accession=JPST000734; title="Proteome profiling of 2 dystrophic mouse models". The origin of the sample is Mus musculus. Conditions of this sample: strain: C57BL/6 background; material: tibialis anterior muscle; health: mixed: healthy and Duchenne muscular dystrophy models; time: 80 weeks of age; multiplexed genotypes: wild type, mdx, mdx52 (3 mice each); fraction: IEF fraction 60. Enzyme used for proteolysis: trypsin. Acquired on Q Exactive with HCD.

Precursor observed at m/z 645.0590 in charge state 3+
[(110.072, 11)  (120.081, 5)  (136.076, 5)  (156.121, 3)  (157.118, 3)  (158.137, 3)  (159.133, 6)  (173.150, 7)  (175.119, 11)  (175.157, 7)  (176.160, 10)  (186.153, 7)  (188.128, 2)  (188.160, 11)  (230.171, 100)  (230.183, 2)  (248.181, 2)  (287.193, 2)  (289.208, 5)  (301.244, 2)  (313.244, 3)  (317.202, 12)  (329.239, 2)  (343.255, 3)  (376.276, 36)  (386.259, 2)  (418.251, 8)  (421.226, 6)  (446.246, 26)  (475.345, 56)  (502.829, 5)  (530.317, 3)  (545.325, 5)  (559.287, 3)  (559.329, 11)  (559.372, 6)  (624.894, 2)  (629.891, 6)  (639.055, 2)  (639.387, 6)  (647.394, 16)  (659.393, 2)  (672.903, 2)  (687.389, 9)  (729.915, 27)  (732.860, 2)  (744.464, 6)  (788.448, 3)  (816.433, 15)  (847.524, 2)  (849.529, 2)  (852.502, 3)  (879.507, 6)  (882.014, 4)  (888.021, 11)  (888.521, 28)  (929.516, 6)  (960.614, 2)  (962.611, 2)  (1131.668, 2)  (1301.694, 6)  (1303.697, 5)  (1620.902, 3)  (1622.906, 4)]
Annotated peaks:
- 376.28: y1 +K(tmt)
- 475.35: y2 +V
- 647.39: y4 +GD
- 502.83: y5²⁺ +K(tmt)
- 559.37: y6²⁺ +L
- 744.46: y9²⁺ +IQE
- 317.20: b1 +(tmt)-S
- 446.25: b2 +E
- 559.33: b3 +I
- 687.39: b4 +Q
- 816.43: b5 +E
- 929.52: b6 +L
- 729.92: b9²⁺ +K(tmt)GD
- 289.21: a1
- 418.25: a2
- 659.39: a4
- 639.06: parent-H2O³⁺
- 639.39: parent-NH3³⁺
- 530.32: int(K(tmt)GD)
- 230.17: whole tag
Assignment: (tmt)-SEIQELK(tmt)GDVK(tmt) (0.99)
Modified residues: a TMT 6/10/11-plex tag on the N-terminus, a TMT 6/10/11-plex tag on K7 and a TMT 6/10/11-plex tag on K11; Molecular formula: C77[13C]12H152N17[15N]3O26; Calculated monoisotopic mass: 1932.1500 Da; Precursor error: +2.7 ppm; Matched intensity: 62%; Backbone bonds with an ion: 9 of 10; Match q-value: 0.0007; Organism: Mus musculus; Order not shown by the fragments: G8-D9